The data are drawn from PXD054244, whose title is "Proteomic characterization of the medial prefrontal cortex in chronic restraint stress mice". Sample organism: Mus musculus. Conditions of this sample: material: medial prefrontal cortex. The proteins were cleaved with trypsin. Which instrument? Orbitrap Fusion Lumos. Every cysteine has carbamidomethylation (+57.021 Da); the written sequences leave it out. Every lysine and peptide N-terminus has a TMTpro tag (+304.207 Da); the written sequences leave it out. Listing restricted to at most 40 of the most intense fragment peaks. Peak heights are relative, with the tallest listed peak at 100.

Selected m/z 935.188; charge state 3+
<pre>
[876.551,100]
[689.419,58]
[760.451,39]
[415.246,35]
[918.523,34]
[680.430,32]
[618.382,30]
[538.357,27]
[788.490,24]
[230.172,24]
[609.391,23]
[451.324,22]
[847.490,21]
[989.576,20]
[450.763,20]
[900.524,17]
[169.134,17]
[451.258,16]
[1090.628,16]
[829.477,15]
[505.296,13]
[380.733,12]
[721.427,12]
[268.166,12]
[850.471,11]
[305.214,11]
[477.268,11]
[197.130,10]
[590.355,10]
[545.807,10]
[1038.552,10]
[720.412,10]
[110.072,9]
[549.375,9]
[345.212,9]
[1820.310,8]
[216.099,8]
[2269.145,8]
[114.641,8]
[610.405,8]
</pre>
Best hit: AELAASAATSNTTSFSIPVAASK, probability 0.99
Theoretical neutral mass: 2802.5260 Da
Share of listed intensity explained: 62%
Bonds covered: 11 of 22
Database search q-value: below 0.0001
From protein: Gamma-tubulin complex component 2 (Tubgcp2, Q921G8)
Protein positions: 106-128
Species: Mus musculus
What each peak is:
mz,ion
451.324,y1+ +K
538.357,y2+ +S
609.391,y3+ +A
680.430,y4+ +A
876.551,y6+ +PV
505.296,b2+ +AE
618.382,b3+ +L
689.419,b4+ +A
760.451,b5+ +A
847.490,b6+ +S
918.523,b7+ +A
829.477,b6-H2O+
900.524,b7-H2O+
169.134,internal PV-CO
197.130,internal PV
216.099,internal NT
268.166,internal PVA
305.214,cleaved tag